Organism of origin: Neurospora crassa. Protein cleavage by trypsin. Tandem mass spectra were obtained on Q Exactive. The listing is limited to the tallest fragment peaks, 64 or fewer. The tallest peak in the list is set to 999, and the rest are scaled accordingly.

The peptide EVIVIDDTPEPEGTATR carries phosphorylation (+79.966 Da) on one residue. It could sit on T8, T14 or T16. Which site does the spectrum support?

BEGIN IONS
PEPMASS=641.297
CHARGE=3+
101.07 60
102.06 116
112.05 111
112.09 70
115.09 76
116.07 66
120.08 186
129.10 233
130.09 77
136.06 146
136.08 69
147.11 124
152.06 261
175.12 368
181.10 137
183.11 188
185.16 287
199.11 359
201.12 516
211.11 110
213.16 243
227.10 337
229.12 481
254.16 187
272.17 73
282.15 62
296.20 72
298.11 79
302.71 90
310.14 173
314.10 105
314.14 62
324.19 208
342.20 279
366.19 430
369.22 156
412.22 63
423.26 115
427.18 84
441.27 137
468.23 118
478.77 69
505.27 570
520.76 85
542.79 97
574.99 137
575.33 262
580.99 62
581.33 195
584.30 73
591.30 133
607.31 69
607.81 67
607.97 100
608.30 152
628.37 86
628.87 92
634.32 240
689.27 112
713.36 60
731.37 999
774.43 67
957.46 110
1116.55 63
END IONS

Localization to T8 is in line with y7^2+ at 366.19, y5 at 505.27 and y7 at 731.37; localization to T14 is not. The site that agrees with y7^2+ at 366.19, y5 at 505.27 and y7 at 731.37 is T8 and not T16. The answer is T8, corresponding to EVIVIDDT[+79.9663]PEPEGTATR.

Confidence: almost certain
What each peak is:
ion	m/z
a1	102.06
immonium R-17	112.09
y1	175.12
int. VI-28	185.16
int. PE-28	199.11
a2	201.12
b2-18	211.11
int. VI	213.16
int. PE	227.10
b2	229.12
b3-18	324.19
b3	342.20
y7^2+	366.19
b4-18	423.26
b4	441.27
y5	505.27
y10-98^2+	520.76
y6	634.32
y7-18	713.36
y7	731.37
y9	957.46